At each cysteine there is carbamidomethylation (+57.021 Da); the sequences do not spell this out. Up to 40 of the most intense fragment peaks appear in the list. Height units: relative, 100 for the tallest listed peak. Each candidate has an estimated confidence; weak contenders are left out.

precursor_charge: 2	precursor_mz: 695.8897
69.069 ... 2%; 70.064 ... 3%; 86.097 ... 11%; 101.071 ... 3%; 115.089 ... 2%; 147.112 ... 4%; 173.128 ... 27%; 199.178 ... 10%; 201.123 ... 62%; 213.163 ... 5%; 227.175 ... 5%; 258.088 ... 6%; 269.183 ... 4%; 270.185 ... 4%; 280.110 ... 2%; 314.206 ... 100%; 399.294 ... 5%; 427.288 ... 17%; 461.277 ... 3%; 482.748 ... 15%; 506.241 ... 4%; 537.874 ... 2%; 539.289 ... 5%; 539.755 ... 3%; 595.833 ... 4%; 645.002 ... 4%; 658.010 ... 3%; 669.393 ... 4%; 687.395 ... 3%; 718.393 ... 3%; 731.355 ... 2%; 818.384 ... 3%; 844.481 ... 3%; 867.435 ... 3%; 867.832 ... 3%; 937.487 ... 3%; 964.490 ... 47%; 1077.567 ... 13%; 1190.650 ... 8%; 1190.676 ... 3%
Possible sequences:
- TVIIPCFVTNVK (confident)
Mods: only the fixed ones; Formula: C64H107N15O17S; Precursor error: -3.0 ppm; Explained intensity: 85%; Bonds covered: 6 of 11; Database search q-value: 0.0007; Protein match: Leukocyte surface antigen CD47 (CD47, A0A3Q2H238); Residues: 36-47; Protein's organism: Equus caballus; Observed mass: 1389.765 Da; Order not shown by the fragments: T1-V2, C6-V8, T9-V11
Explained peaks:
- y1 +K, 147.11
- y4 +TNV, 461.28
- y7 +CFV, 867.44
- y8 +P, 964.49
- y8^2, 482.75
- y9 +I, 1077.57
- y9^2, 539.29
- y10 +I, 1190.65
- y10^2, 595.83
- b2 +TV, 201.12
- b3 +I, 314.21
- b4 +I, 427.29
- a2, 173.13
- a4, 399.29
- II-CO internal, 199.18
- II internal, 227.18
- PC internal, 258.09
- imm(P), 70.06
- imm(L/I), 86.10

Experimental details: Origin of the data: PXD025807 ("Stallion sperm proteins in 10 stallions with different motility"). Taxon: Equus caballus. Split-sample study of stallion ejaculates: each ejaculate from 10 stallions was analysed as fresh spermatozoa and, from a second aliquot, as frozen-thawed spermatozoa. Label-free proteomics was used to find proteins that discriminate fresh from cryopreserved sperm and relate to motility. Recorded for this sample: material: spermatozoa; method: reversed-phase UHPLC, positive ESI, Q-TOF, auto MS/MS, label-free. Enzyme used for proteolysis: trypsin. Ions fragmented via CID.